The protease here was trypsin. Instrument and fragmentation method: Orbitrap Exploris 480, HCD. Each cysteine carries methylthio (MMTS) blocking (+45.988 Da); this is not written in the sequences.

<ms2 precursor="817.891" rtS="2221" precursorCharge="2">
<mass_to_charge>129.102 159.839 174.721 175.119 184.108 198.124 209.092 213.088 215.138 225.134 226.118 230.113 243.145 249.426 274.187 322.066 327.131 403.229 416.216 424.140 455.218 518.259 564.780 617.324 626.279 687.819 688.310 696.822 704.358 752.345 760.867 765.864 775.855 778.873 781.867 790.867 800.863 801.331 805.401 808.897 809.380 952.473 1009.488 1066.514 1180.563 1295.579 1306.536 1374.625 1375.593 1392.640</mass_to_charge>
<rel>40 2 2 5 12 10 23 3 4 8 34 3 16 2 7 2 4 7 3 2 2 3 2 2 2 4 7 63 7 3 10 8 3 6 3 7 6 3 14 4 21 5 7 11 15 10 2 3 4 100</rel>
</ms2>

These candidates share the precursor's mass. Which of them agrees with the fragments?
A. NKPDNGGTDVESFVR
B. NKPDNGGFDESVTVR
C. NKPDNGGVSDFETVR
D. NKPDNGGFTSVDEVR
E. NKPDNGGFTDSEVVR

The answer is NKPDNGGFTSVDEVR, option D.

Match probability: 99%
Explained peaks: y1 175.12; int PD 213.09; b2-H2O 225.13; b2-NH3 226.12; b2 243.15; y2 274.19; int PDN 327.13; y3 403.23; b4 455.22; y4 518.26; y5 617.32; b6 626.28; y13-H2O 2+ 687.82; y13-NH3 2+ 688.31; y13 2+ 696.82; y6 704.36; y14-NH3 2+ 752.35; y14 2+ 760.87; y7 805.40; prec-H2O 2+ 808.90; prec-NH3 2+ 809.38; y8 952.47; y9 1009.49; y10 1066.51; y11 1180.56; y12 1295.58; y13-H2O 1374.63; y13-NH3 1375.59; y13 1392.64